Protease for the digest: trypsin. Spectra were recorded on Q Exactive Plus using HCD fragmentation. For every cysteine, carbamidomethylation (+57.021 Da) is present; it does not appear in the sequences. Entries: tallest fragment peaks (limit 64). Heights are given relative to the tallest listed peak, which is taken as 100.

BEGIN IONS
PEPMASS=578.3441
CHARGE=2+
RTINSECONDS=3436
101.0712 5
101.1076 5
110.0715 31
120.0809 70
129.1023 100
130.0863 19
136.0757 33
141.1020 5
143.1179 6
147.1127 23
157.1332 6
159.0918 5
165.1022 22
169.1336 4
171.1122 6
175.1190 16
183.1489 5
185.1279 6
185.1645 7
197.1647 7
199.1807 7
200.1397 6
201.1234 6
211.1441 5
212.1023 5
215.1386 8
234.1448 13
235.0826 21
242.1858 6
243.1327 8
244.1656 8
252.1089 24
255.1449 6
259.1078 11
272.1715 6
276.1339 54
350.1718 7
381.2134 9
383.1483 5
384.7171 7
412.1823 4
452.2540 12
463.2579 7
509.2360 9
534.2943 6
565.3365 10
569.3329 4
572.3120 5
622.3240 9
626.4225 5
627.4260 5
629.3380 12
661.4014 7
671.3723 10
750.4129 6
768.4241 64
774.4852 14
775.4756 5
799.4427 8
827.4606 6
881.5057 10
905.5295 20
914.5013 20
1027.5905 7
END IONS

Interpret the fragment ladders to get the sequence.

The precursor ion at m/z 578.3441 carries charge 2+, so its neutral mass is 1154.674 Da.

Start at 19.018 (water plus a proton) and follow the y series from the C-terminus:
y1 147.1127: +128.0949 = K
y2 234.1448: +87.0321 = S
y3 381.2134: +147.0686 = F
y4 452.2540: +71.0406 = A
y5 565.3365: +113.0825 = L/I
y7 827.4606: +262.1241 = a gap (could be V + Y, in either order)
y8 914.5013: +87.0407 = S
y9 1027.5905: +113.0892 = L/I
Going from the last y ion to the whole peptide (MH+): 128.09 = K

b series, N-terminal residue first, counted from a proton (1.007):
b2 242.1858: +241.1785 = a gap (could be K + L/I, in either order)
b(n) 775.4756: +533.2898 = a stretch that the mass alone does not identify
Whole peptide (MH+, less water) minus the last b ion: 362.19 = a stretch that the mass alone does not identify

These steps get as far as KLS<262.1241>LAFSK, leaving the gaps open. Read L as L or I.

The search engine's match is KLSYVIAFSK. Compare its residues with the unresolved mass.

262.1241: YV, 262.132 by calculation
Peptide mass: 1154.670 Da (calculated).

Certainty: confident
Identified fragments:
a1 101.11
F immonium 120.08
y1-H2O 129.10
y1-NH3 130.09
Y immonium 136.08
y1 147.11
y2 234.14
b2 242.19
int. SYV 350.17
y3 381.21
y4 452.25
int. LSYV 463.26
y5 565.34
prec-H2O++ 569.33
b7 775.48
y7 827.46
b8-NH3 905.53
y8 914.50
y9 1027.59